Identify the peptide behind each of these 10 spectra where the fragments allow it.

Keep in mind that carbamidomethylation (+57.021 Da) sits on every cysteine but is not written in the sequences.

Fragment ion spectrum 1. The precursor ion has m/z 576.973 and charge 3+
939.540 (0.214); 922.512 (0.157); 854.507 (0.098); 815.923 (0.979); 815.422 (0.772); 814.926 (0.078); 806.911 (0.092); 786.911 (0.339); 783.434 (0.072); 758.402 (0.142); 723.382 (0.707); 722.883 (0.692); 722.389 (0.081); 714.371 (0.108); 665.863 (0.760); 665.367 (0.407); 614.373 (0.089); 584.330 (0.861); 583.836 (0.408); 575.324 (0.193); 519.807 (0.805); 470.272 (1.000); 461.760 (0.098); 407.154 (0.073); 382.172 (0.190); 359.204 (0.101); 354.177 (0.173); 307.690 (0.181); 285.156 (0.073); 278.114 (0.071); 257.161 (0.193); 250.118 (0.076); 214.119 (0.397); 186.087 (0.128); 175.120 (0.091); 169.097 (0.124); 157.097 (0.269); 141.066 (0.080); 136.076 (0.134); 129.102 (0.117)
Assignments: 175.120 -> y1, 359.204 -> y3, 614.373 -> y5, 307.690 -> y5++, 939.540 -> y8, 470.272 -> y8++, 519.807 -> y9++, 584.330 -> y10++, 665.863 -> y11++, 722.883 -> y12++, 758.402 -> y13++, 786.911 -> y14++, 815.422 -> y15++, 157.097 -> b2, 214.119 -> b3, 285.156 -> b4, 922.512 -> y8-NH3, 461.760 -> y8-NH3++, 575.324 -> y10-H2O++, 714.371 -> y12-NH3++, 806.911 -> y15-NH3++, 382.172 -> b5-NH3, 129.102 -> a2, 257.161 -> a4, 186.087 -> int(AN), 250.118 -> int(NY-CO), 278.114 -> int(NY), 407.154 -> int(NYQ[+0.9840]), 136.076 -> Imm-Y, 723.382 -> y12++ 13C, 815.923 -> y15++ 13C
Possible identities:
1. VGGANYQ[+0.9840]VPVEVRPSR	0.60
2. VGGAN[+0.9840]YQVPVEVRPSR	0.35
From protein: Small ribosomal subunit protein uS7 (rpsG, Q2SU23)

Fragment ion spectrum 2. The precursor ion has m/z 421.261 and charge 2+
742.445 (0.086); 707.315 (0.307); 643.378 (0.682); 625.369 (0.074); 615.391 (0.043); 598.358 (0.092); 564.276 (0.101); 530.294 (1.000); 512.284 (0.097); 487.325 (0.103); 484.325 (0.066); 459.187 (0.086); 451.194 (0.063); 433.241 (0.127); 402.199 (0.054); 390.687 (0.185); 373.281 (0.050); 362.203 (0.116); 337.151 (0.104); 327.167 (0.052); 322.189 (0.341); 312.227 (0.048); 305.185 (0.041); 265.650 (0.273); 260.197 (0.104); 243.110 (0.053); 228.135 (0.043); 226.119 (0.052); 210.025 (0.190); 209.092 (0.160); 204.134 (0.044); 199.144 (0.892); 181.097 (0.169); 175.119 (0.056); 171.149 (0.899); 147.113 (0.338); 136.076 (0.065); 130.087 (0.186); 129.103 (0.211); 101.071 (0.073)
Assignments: 147.113 -> y1, 204.134 -> y2, 305.185 -> y3, 362.203 -> y4, 433.241 -> y5, 530.294 -> y6, 265.650 -> y6++, 643.378 -> y7, 322.189 -> y7++, 742.445 -> y8, 199.144 -> b2, 312.227 -> b3, 129.103 -> y1-H2O, 130.087 -> y1-NH3, 512.284 -> y6-H2O, 625.369 -> y7-H2O, 171.149 -> a2, 226.119 -> int(PAG), 327.167 -> int(PAGT)
Possible identities:
1. VVLPAGTGK	0.99
Cleavages seen: 8 of 8 | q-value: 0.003 | From protein: Large ribosomal subunit protein uL1 (rplA, Q2SU16) | Cleavage: one end was not made by the enzyme | Residues whose order the peaks leave open: none

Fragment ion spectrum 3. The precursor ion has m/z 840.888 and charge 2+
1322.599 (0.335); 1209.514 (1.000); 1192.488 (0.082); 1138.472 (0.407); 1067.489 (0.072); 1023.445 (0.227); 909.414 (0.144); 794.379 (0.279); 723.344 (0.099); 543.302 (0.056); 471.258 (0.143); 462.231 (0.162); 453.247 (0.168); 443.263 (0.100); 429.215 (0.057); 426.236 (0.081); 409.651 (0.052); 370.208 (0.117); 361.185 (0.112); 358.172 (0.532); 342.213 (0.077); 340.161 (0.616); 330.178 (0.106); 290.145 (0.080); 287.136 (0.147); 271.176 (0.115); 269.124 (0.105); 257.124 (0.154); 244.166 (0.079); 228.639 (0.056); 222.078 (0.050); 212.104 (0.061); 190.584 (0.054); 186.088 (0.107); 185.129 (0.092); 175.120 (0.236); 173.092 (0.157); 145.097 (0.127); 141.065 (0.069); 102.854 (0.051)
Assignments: 175.120 -> y1, 290.145 -> y2, 361.185 -> y3, 462.231 -> y4, 723.344 -> y6, 794.379 -> y7, 909.414 -> y8, 1023.445 -> y9, 1138.472 -> y10, 1209.514 -> y11, 1322.599 -> y12, 173.092 -> b2, 287.136 -> b4, 358.172 -> b5, 471.258 -> b6, 1192.488 -> y11-NH3, 212.104 -> b3-H2O, 269.124 -> b4-H2O, 340.161 -> b5-H2O, 453.247 -> b6-H2O, 145.097 -> a2, 330.178 -> a5, 443.263 -> a6, 185.129 -> int(AI), 186.088 -> int(AN), 257.124 -> int(AGGA)
Possible identities:
1. TAGGAIADNDANFTADR via the M+1 peak	0.99
Cleavages seen: 13 of 16 | From protein: Gram-negative porin family protein (C7S16_4366, A0AAW9CLX5) | Residues whose order the peaks leave open: T1-A2, N12-F13

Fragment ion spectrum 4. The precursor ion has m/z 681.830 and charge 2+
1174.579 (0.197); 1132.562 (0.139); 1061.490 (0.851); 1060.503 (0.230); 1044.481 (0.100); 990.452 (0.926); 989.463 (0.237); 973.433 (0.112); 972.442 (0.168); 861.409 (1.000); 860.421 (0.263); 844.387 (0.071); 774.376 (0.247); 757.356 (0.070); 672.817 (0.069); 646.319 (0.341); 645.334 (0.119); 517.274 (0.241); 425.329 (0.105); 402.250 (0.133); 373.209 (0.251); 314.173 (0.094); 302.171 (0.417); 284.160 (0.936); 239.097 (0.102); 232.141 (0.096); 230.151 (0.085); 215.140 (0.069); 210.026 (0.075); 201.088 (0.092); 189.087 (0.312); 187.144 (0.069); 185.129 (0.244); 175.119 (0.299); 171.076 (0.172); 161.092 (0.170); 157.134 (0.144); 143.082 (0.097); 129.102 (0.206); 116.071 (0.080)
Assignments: 175.119 -> y1, 402.250 -> y3, 517.274 -> y4, 646.319 -> y5, 774.376 -> y6, 861.409 -> y7, 990.452 -> y8, 1061.490 -> y9, 1174.579 -> y10, 189.087 -> b2, 302.171 -> b3, 373.209 -> b4, 757.356 -> y6-NH3, 844.387 -> y7-NH3, 972.442 -> y8-H2O, 973.433 -> y8-NH3, 171.076 -> b2-H2O, 284.160 -> b3-H2O, 161.092 -> a2, 672.817 -> parent-H2O++, 157.134 -> int(LA-CO), 185.129 -> int(LA), 187.144 -> int(TL-CO), 201.088 -> int(AE), 215.140 -> int(TL), 314.173 -> int(LAE)
Possible identities:
1. STLAESQEN[+0.9840]VQR	0.90
2. STLAESQENVQ[+0.9840]R	0.10
Cleavages seen: 9 of 11 | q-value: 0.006 | From protein: Phasin family domain protein (C7S16_1344, A0AAW9D6K5) | Residues whose order the peaks leave open: S1-T2, V10-Q11

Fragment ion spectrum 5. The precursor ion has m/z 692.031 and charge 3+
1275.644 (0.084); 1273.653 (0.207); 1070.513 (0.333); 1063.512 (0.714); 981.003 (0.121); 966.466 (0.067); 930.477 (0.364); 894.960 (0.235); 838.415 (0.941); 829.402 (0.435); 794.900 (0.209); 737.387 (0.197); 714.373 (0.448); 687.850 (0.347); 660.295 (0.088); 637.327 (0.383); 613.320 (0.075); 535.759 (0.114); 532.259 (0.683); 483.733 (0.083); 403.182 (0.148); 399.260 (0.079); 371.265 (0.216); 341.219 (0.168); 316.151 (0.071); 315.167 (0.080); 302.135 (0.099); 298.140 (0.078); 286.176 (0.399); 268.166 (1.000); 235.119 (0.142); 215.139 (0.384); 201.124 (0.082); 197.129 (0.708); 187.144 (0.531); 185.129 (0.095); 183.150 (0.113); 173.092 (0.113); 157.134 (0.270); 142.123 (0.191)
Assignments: 341.219 -> y3, 714.373 -> y6, 829.402 -> y7, 966.466 -> y8, 483.733 -> y8++, 1063.512 -> y9, 532.259 -> y9++, 1273.653 -> y11, 637.327 -> y11++, 687.850 -> y12++, 737.387 -> y13++, 794.900 -> y14++, 838.415 -> y15++, 894.960 -> y16++, 930.477 -> y17++, 981.003 -> y18++, 215.139 -> b2, 286.176 -> b3, 399.260 -> b4, 197.129 -> b2-H2O, 268.166 -> b3-H2O, 187.144 -> a2, 371.265 -> a4, 157.134 -> int(AI-CO), 173.092 -> int(TA), 185.129 -> int(AI), 201.124 -> int(IS), 235.119 -> int(PH), 298.140 -> int(ISD-H2O), 302.135 -> int(SDV), 316.151 -> int(ISD), 403.182 -> int(SDVT)
Possible identities:
1. ITAISDVTPIPHN[+0.9840]GCRPPK	0.99
Cleavages seen: 13 of 18 | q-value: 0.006 | From protein: Small ribosomal subunit protein uS11 (rpsK, Q2SU51) | Residues whose order the peaks leave open: P9-I10, G14-R16, P17-K19

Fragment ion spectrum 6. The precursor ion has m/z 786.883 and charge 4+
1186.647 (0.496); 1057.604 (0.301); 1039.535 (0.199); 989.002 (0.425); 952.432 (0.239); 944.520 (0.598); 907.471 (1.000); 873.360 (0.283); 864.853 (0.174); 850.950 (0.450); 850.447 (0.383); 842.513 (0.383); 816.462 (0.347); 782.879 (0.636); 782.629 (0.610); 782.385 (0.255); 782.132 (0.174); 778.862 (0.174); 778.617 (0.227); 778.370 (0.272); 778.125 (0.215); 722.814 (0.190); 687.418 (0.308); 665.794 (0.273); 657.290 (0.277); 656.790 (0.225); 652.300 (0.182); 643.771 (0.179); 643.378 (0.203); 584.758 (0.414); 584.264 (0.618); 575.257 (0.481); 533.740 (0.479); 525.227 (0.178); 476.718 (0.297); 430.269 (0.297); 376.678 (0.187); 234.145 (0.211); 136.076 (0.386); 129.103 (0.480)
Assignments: 234.145 -> y2, 430.269 -> y4, 687.418 -> y6, 816.462 -> y7, 944.520 -> y8, 1057.604 -> y9, 1186.647 -> y10, 850.447 -> y15++, 907.471 -> y16++, 989.002 -> y17++, 1039.535 -> y18++, 376.678 -> b6++, 952.432 -> b8, 476.718 -> b8++, 533.740 -> b9++, 584.264 -> b10++, 665.794 -> b11++, 722.814 -> b12++, 525.227 -> b13+++, 873.360 -> b15++, 129.103 -> y1-H2O, 575.257 -> b10-H2O++, 656.790 -> b11-H2O++, 657.290 -> b11-NH3++, 864.853 -> b15-NH3++, 782.132 -> parent-H2O++++, 782.385 -> parent-NH3++++, 136.076 -> Imm-Y, 782.629 -> parent-NH3++++ 13C, 782.879 -> parent-NH3++++ 13C2, 850.950 -> y15++ 13C
Possible identities:
1. KYHAHDEANTYNEGDLVEIQETRPVSK via the M+1 peak	0.99
Cleavages seen: 15 of 26 | From protein: Small ribosomal subunit protein uS17 (rpsQ, Q2SU36) | Residues whose order the peaks leave open: K1-D6, E7-A8, G14-D15, L16-V17, T22-R23, P24-V25, S26-K27

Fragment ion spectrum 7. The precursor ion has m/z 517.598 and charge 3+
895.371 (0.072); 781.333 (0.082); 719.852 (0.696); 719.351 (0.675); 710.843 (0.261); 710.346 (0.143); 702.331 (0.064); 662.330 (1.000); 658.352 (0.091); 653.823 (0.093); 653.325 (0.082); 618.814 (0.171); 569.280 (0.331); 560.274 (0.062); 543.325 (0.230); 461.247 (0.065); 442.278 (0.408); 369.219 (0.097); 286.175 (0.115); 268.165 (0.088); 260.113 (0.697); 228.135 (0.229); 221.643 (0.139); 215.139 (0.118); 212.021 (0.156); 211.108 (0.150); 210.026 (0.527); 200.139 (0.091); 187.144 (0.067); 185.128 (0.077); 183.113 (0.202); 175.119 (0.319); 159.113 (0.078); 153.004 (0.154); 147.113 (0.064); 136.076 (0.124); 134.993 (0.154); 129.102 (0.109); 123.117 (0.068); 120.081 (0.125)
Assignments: 175.119 -> y1, 442.278 -> y4, 221.643 -> y4++, 543.325 -> y5, 658.352 -> y6, 569.280 -> y10++, 618.814 -> y11++, 662.330 -> y12++, 719.351 -> y13++, 228.135 -> b2, 560.274 -> y10-H2O++, 653.325 -> y12-H2O++, 653.823 -> y12-NH3++, 710.346 -> y13-H2O++, 710.843 -> y13-NH3++, 211.108 -> b2-NH3, 200.139 -> a2, 268.165 -> int(PAV), 719.852 -> y13++ 13C
Possible identities:
1. LNSVSELQDTPAVR plus a sodium ion in place of a proton (+21.982 Da), site not determined	0.90
From protein: Large ribosomal subunit protein uL30 (rpmD, Q2SU45)

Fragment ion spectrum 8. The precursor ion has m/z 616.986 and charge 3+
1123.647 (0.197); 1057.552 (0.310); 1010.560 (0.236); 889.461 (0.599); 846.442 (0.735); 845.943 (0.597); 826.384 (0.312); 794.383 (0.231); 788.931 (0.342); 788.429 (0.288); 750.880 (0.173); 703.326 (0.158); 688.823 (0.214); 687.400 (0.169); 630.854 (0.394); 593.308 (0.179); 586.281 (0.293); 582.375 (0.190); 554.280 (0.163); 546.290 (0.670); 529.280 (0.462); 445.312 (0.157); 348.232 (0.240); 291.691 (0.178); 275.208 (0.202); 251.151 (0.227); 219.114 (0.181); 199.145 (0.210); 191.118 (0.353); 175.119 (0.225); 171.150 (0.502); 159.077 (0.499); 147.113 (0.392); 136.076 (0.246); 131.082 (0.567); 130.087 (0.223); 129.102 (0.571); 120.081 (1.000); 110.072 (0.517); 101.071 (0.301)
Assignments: 175.119 -> y1, 546.290 -> y4, 889.461 -> y7, 1057.552 -> y9, 529.280 -> y9++, 750.880 -> y13++, 219.114 -> b2, 191.118 -> a2, 101.071 -> Imm-Q, 110.072 -> Imm-H, 120.081 -> Imm-F
Possible identities:
1. FAQSLNEPAETLPHHR via the M+2 peak	0.70

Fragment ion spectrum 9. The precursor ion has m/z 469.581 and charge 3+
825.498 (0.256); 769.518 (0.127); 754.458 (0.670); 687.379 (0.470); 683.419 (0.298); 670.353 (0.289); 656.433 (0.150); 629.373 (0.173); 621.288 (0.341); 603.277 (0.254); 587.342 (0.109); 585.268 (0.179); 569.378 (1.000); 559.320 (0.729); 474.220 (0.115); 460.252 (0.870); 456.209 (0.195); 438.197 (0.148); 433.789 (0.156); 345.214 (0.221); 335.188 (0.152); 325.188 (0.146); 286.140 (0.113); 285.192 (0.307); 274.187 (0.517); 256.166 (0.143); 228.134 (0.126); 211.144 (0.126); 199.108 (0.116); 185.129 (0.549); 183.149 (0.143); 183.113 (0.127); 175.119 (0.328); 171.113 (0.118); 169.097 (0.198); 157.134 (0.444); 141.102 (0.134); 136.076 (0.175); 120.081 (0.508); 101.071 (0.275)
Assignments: 175.119 -> y1, 274.187 -> y2, 460.252 -> y4, 559.320 -> y5, 687.379 -> y6, 199.108 -> b2, 286.140 -> b3, 474.220 -> b5, 621.288 -> b6, 670.353 -> y6-NH3, 335.188 -> y6-H2O++, 456.209 -> b5-H2O, 603.277 -> b6-H2O, 171.113 -> a2, 228.134 -> int(VQ), 101.071 -> Imm-Q, 120.081 -> Imm-F
Possible identities:
1. PTSSTFVQVGEVR	0.99
Cleavages seen: 9 of 12 | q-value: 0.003 | From protein: TonB-dependent siderophore receptor family protein (C7S16_0599, A0AAW9D3B9) | Cleavage: one end was not made by the enzyme | Residues whose order the peaks leave open: P1-T2, S4-T5, G10-E11

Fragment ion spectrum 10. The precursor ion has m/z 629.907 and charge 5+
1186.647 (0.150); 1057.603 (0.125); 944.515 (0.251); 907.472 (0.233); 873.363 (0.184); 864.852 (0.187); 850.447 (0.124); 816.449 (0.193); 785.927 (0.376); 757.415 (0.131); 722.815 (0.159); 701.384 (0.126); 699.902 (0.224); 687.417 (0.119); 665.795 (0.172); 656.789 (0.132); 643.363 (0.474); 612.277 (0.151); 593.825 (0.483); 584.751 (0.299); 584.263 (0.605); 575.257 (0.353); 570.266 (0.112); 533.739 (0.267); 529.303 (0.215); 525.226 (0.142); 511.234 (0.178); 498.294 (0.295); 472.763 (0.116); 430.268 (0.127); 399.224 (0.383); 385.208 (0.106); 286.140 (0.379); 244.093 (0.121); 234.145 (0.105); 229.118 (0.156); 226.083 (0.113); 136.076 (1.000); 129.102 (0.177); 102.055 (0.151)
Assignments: 234.145 -> y2, 430.268 -> y4, 687.417 -> y6, 816.449 -> y7, 944.515 -> y8, 472.763 -> y8++, 1057.603 -> y9, 529.303 -> y9++, 1186.647 -> y10, 593.825 -> y10++, 643.363 -> y11++, 699.902 -> y12++, 757.415 -> y13++, 785.927 -> y14++, 850.447 -> y15++, 907.472 -> y16++, 533.739 -> b9++, 584.263 -> b10++, 665.795 -> b11++, 722.815 -> b12++, 525.226 -> b13+++, 873.363 -> b15++, 129.102 -> y1-H2O, 575.257 -> b10-H2O++, 656.789 -> b11-H2O++, 864.852 -> b15-NH3++, 226.083 -> int(NE-H2O), 229.118 -> int(DL), 244.093 -> int(NE), 286.140 -> int(GDL), 385.208 -> int(GDLV), 102.055 -> Imm-E, 136.076 -> Imm-Y
Possible identities:
1. KYHAHDEANTYNEGDLVEIQETRPVSK via the M+2 peak	0.99
Cleavages seen: 15 of 26 | From protein: Small ribosomal subunit protein uS17 (rpsQ, Q2SU36) | Residues whose order the peaks leave open: K1-N9, T22-R23, P24-V25, S26-K27

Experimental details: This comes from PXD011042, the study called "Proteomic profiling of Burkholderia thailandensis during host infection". Species listed for the study: Homo sapiens and Burkholderia thailandensis. Protease: trypsin. Mass spectrometer used: Q Exactive.